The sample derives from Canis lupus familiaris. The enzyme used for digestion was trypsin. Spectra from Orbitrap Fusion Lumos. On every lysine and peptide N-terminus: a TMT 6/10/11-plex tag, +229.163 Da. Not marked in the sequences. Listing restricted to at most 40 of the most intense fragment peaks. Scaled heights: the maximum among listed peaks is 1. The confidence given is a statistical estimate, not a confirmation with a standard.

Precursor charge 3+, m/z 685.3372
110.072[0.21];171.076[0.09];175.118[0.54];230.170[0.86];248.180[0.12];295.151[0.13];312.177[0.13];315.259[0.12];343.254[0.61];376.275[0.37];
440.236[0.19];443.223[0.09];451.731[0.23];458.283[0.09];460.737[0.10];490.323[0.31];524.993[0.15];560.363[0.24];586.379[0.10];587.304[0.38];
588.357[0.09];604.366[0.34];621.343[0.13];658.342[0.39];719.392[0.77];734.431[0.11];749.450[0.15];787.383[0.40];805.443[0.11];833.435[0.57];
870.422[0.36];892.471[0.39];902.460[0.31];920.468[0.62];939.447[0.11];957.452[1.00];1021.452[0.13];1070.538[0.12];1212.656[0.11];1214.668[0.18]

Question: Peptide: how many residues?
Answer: Residues: 15.

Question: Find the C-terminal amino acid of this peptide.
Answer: Arginine, i.e. R.

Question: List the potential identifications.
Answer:
1) IFNDNSLSM[Oxidation]EAFQHR (99%)

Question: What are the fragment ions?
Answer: 110.072 immonium H, 175.118 y_1, 230.170 whole tag, 295.151 y_2-NH3, 312.177 y_2, 315.259 a_1, 343.254 b_1, 440.236 y_3, 490.323 b_2, 587.304 y_4, 604.366 b_3, 658.342 y_5, 719.392 b_4, 787.383 y_6, 805.443 a_5, 833.435 b_5, 870.422 y_7-CH4SO, 892.471 a_6, 902.460 b_6-H2O, 920.468 b_6, 957.452 y_8-CH4SO, 1021.452 y_8, 1070.538 y_9-CH4SO